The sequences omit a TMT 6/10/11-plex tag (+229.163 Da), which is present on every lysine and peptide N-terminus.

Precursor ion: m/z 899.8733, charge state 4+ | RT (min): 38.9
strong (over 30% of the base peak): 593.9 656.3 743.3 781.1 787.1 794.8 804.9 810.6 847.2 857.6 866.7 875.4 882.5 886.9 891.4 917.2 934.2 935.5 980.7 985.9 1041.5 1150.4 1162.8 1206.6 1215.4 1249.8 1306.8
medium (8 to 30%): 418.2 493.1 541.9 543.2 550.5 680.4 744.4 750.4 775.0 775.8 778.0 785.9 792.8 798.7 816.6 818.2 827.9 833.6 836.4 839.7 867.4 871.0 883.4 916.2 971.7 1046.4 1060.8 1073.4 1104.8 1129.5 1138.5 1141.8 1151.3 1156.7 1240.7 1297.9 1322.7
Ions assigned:
y9 1150.4
y21++ 1249.8
y7 934.2
b4 656.3
y22++ 1306.8
b5 743.3
y6 847.2
y19++ 1162.8
b16++ 980.7
prec-H3PO4++++ 875.4
y3 418.2
y9 M+1 1151.3
b15++ or y7-H2O 916.2
b3 543.2
b18++ 1138.5
b5 M+1 744.4
b17++ 1073.4
y18++ 1104.8
Plausible peptides:
- TPDLSNQNSSDQANEEWETASESS(ph)DFNER (confidence 0.75)
- TPDLSNQNSSDQANEEWETASES(ph)SDFNER (confidence 0.20)
Protein match: Protein PRRC2C (PRRC2C, Q9Y520)
Location: 1480-1508
Organism: Homo sapiens
Measured neutral mass: 3595.464 Da

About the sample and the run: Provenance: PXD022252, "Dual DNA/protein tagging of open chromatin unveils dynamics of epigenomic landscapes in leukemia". Material from Homo sapiens was analysed. Recorded for this sample: material: nuclear lysate; extract: streptavidin enrichment of biotin-tagged chromatin proteins. The protease used was trypsin. Recorded with CID fragmentation (instrument: LTQ Orbitrap). Fragment masses are of low resolution, good to about 0.5 m/z.